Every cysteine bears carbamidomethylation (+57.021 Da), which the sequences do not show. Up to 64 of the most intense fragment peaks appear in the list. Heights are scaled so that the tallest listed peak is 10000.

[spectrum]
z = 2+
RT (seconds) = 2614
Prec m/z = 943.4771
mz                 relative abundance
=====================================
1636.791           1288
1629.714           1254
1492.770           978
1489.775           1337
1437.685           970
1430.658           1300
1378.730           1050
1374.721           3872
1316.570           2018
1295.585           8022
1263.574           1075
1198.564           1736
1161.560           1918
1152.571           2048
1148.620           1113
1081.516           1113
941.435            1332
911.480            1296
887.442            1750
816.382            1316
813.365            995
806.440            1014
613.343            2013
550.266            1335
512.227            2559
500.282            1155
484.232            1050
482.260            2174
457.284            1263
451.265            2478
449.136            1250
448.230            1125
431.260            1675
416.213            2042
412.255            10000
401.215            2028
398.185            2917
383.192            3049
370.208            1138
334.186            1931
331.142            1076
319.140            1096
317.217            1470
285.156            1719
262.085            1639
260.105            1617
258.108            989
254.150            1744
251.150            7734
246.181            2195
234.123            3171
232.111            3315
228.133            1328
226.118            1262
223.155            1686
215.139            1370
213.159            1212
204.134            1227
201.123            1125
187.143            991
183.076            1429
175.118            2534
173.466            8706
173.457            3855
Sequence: LHM[Oxidation]NPEQTIEFVNAVK, probability 99%
Formula: C83H132N22O26S | Bond coverage: 8 of 15 | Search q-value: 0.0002
Identified fragments: y2 246.18 | y3 317.22 | y4 431.26 | y7 806.44 | y10 1148.62 | y12 1374.72 | b2 251.15 | b3 398.19 | b4 512.23 | b3-CH4SO 334.19 | b4-CH4SO 448.23 | b12-H2O 1437.69 | a2 223.16 | a4 484.23 | precursor-CH4SO^2 911.48 | int VNA 285.16

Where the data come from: The protease used was trypsin. The instrument in this experiment was Orbitrap Fusion; ions were fragmented by HCD.